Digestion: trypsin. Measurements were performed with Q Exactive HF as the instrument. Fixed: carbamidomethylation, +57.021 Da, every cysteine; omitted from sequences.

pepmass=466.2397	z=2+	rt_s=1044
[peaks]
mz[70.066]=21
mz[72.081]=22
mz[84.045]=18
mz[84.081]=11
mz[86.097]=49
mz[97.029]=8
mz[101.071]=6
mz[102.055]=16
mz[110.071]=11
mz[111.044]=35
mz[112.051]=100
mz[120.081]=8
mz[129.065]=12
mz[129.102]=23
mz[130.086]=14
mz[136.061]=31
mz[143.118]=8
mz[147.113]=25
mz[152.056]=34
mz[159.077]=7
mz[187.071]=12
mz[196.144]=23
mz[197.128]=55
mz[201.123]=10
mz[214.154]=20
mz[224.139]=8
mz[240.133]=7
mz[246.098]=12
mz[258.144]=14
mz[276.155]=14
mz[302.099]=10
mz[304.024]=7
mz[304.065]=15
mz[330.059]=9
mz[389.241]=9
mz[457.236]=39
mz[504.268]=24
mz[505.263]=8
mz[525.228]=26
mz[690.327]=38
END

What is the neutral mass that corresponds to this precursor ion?
930.465 Da = 2 × (m/z − 1.00728).

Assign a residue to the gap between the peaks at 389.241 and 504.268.
The match is aspartate (D): gap 115.027, residue mass 115.027.

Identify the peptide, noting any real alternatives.
QIGEDIEK - near certain

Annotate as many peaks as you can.
86.097 [immonium L/I] | 457.236 [p-H2O^2] | 690.327 [y6] | 525.228 [b5-H2O] | 147.113 [y1] | 504.268 [y4] | 129.102 [y1-H2O] | 214.154 [a2] | 84.045 [immonium E-H2O] | 102.055 [immonium E] | 258.144 [y2-H2O] | 130.086 [y1-NH3] | 276.155 [y2] | 84.081 [immonium K-NH3] | 302.099 [int. GED] | 389.241 [y3] | 224.139 [b2-H2O] | 101.071 [a1]

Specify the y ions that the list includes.
y1, y2, y3, y4 and y6.

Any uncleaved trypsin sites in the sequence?
None.

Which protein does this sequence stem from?
Elongation factor 2 family protein (TGME49_286080, S8GGS4), residues 734 to 741.